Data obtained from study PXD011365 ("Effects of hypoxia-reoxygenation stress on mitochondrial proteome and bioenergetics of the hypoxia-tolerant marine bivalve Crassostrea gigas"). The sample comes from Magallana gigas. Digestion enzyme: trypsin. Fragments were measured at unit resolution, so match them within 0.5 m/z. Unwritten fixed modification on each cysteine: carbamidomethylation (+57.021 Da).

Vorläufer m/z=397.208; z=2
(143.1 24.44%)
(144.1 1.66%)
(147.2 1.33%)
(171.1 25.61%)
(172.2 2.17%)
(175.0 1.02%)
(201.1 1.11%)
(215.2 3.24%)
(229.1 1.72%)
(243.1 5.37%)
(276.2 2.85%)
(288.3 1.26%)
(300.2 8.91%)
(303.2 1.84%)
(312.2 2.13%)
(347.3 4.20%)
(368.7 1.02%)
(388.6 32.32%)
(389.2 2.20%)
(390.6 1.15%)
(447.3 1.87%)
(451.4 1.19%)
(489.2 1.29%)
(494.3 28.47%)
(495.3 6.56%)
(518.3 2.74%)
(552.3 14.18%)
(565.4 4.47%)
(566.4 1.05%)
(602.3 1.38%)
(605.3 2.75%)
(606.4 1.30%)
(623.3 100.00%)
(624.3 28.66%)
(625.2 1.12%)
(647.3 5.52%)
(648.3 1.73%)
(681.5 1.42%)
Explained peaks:
y2 +EK: 276.2
y3 +A: 347.3
y4 +F: 494.3
y5 +E: 623.3
y5(2+): 312.2
b2 +GL: 171.1
b3 +E: 300.2
b5 +FA: 518.3
b6 +E: 647.3
y5-H2O: 605.3
a2: 143.1
p-H2O(2+): 388.6
y4 isotope: 495.3
y5 isotope: 624.3
b6 isotope: 648.3
Peptide call: GLEFAEK
ID confidence: 0.99
Intensity explained: 84%
Bonds covered: 5 of 6
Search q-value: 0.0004
Protein match: Alpha-actinin, sarcomeric (CGI_10003110, K1RH58)
Residues whose order the peaks leave open: G1-L2